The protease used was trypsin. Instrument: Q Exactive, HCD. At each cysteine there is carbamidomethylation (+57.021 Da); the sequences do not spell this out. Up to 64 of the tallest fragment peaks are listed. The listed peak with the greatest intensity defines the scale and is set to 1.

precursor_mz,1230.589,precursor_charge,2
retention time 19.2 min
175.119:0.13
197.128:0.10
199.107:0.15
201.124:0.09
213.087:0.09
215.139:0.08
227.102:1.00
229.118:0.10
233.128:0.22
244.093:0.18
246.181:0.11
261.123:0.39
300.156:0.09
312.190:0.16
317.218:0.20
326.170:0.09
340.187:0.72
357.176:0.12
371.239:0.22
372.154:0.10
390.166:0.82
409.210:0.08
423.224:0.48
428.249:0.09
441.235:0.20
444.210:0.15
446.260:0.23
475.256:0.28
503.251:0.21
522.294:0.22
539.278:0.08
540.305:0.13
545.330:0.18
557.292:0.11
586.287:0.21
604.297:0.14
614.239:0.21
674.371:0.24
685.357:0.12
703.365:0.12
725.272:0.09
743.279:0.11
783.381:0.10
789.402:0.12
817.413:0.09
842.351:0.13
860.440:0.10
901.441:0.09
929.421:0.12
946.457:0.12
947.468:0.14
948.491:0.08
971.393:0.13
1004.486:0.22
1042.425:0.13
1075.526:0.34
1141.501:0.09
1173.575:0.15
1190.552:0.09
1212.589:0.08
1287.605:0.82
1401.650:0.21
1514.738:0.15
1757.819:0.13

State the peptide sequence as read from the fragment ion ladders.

The uncharged mass of the precursor at m/z 1230.589 (2+) is 2459.163 Da.

Take water plus a proton (19.018) as the start and read the y series from the C-terminus:
y2 246.181: +227.163 = maybe K + V; order not shown
y3 317.218: +71.037 = A
y4 446.260: +129.042 = E
y5 545.330: +99.070 = V
y6 674.371: +129.041 = E
y7 789.402: +115.031 = D
y8 860.440: +71.038 = A
y9 947.468: +87.028 = S
y10 1004.486: +57.018 = G
y11 1075.526: +71.040 = A
y12 1190.552: +115.026 = D
y13 1287.605: +97.053 = P
y14 1401.650: +114.045 = N
y15 1514.738: +113.088 = L/I
y17 1757.819: +243.081 = maybe D + Q, or E + N, or G + W; order not shown
Step from the last y ion to MH+: 702.35 = a stretch that the mass alone does not identify

We read the b series from the N-terminus, starting from a proton (1.007):
b2 261.123: +260.116 = maybe L/I + M(+15.99), or P + Y; order not shown
b3 390.166: +129.043 = E
b4 503.251: +113.085 = L/I
b5 604.297: +101.046 = T
b6 703.365: +99.068 = V
b7 817.413: +114.048 = N
b8 946.457: +129.044 = E
b10 1173.575: +227.118 = maybe L/I + N, or Q + V; order not shown

Partial sequence: {260.116}ELTVNELNPDAGSADEVEA{227.163}. Mass does not tell L from I, so L stands for either.

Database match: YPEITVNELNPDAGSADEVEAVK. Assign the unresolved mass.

- YP: calculated 260.116, observed 260.116
- VK: calculated 227.163, observed 227.163
The whole peptide comes to 2459.170 Da, against 2459.163 measured.

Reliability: very high, 99%
Ions assigned:
int. IT-H2O 197.13
int. PE-CO 199.11
int. TV 201.12
int. PD 213.09
int. IT 215.14
int. PE 227.10
int. EV 229.12
a2 233.13
int. NE 244.09
y2 246.18
b2 261.12
int. VEA 300.16
y3 317.22
int. PEI 340.19
int. NEL 357.18
b3-H2O 372.15
b3 390.17
y4-H2O 428.25
int. PEIT 441.24
int. TVNE 444.21
y4 446.26
a4 475.26
b4 503.25
int. PEITV 540.31
y5 545.33
b5-H2O 586.29
b5 604.30
y6 674.37
b6-H2O 685.36
b6 703.37
y7 789.40
b7 817.41
y8 860.44
b8-NH3 929.42
b8 946.46
y9 947.47
y10 1004.49
y11 1075.53
b10 1173.58
y12 1190.55
y13 1287.61
y14 1401.65
y15 1514.74
y17 1757.82